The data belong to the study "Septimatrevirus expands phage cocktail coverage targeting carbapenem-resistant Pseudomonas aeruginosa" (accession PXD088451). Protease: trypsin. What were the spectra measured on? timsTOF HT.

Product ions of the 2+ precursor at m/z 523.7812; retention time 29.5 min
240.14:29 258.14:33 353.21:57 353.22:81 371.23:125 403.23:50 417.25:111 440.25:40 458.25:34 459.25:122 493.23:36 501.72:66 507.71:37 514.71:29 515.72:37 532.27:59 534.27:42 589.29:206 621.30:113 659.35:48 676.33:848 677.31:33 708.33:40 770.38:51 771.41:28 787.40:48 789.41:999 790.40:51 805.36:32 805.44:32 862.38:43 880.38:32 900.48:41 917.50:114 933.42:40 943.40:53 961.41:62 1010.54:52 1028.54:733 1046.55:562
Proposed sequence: EKLSGDLER
Posterior probability: 99%
Monoisotopic mass: 1045.5404 Da | Precursor error: +7.1 ppm | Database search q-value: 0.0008 | Precursor neutral mass: 1045.548 Da
What each peak is:
240.14 29 b2-H2O
258.14 33 b2
353.21 57 ?
353.22 81 b3-H2O
371.23 125 b3
403.23 50 ?
417.25 111 y3
440.25 40 b4-H2O
458.25 34 b4
459.25 122 y8^2
493.23 36 ?
501.72 66 ?
507.71 37 ?
514.71 29 ?
515.72 37 ?
532.27 59 y4
534.27 42 ?
589.29 206 y5
621.30 113 ?
659.35 48 ?
676.33 848 y6
677.31 33 ?
708.33 40 ?
770.38 51 ?
771.41 28 y7-H2O
787.40 48 ?
789.41 999 y7
790.40 51 ?
805.36 32 ?
805.44 32 ?
862.38 43 ?
880.38 32 ?
900.48 41 y8-NH3
917.50 114 y8
933.42 40 ?
943.40 53 ?
961.41 62 ?
1010.54 52 ?
1028.54 733 ?
1046.55 562 precursor